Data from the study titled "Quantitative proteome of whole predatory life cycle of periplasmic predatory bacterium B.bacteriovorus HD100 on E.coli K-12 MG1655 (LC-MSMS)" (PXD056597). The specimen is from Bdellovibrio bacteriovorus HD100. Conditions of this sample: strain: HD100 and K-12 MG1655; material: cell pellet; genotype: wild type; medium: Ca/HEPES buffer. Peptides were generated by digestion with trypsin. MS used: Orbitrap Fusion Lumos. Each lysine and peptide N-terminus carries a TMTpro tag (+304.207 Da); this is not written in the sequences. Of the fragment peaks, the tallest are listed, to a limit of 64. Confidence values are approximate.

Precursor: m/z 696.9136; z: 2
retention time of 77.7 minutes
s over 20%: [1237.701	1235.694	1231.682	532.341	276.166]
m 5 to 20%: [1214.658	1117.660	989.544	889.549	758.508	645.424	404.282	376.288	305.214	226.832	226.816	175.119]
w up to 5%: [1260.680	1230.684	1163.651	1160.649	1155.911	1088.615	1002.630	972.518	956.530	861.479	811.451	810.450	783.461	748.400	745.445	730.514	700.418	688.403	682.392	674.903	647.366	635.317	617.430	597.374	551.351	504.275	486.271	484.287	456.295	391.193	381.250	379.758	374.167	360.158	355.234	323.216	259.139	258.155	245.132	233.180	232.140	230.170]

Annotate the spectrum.
y1 175.119, y2 276.166, y3 391.193, y4 504.275, y5 635.317, y6 748.400, y7 861.479, y8 989.544, b1 404.282, b2 532.341, b3 645.424, b4 758.508, b5 889.549, b6 1002.630, b7 1117.660, y2-18 258.155, y2-17 259.139, y3-17 374.167, y4-18 486.271, y8-17 972.518, a1 376.288, a3 617.430, a4 730.514, parent-17^2 688.403, int IM 245.132, int QII 355.234, int MLD 360.158, whole tag 305.214

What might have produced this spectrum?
{"VQIIMLDTR": 0.99}

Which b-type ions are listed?
b1, b2, b3, b4, b5, b6 and b7.

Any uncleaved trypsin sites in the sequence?
The peptide contains none.

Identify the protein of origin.
PhoD-like phosphatase metallophosphatase domain-containing protein (Bd2384, Q6MKK4), residues 188 to 196.